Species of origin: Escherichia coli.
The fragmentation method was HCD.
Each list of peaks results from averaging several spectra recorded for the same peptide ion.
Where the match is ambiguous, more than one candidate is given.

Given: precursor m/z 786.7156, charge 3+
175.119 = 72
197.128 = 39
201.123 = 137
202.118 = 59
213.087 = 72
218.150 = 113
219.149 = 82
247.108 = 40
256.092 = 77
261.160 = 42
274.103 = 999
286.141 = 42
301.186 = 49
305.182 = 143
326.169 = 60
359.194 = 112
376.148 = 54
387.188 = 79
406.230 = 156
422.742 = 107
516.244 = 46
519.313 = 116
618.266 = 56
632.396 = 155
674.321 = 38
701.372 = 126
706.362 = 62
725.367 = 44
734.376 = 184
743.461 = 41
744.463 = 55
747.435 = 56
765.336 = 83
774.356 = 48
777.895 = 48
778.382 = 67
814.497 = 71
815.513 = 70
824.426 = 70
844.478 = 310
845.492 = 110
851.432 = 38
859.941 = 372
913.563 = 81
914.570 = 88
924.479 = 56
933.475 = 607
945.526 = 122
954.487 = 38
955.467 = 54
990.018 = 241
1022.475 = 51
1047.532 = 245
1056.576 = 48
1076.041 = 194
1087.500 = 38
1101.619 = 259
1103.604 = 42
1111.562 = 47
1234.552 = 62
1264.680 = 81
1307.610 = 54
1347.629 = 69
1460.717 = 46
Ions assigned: y2 at 218.150 | y3 at 305.182 | y4 at 406.230 | y5 at 519.313 | y6 at 632.396 | y8 at 844.478 | y8++ at 422.742 | y9 at 945.526 | y11 at 1101.619 | y12 at 1264.680 | y13++ at 701.372 | b3 at 274.103 | b4 at 387.188 | y2-NH3 at 201.123 | b3-H2O at 256.092 | b5-H2O at 516.244 | a4 at 359.194 | int PD at 213.087 | int LF at 261.160 | int GDL at 286.141 | int PDI at 326.169 | y8 M+1 at 845.492
Interpretation: TGDLFAY[Acetyl]M[Oxidation]HYGVTPDILTSAK, 98%
PTMs: acetylation on Y7 and oxidation on M8 | Chemical formula: C107H160N24O34S | Calculated mass: 2357.1250 Da | Matched intensity: 47% | From protein: Acetylornithine/succinyldiaminopimelate aminotransferase (argD, P18335) | Location: 235-255 | Protein's organism: Escherichia coli | Order not fixed by the main ion series: T1-D3, F5-M8, G11-V12, P14-D15, A20-K21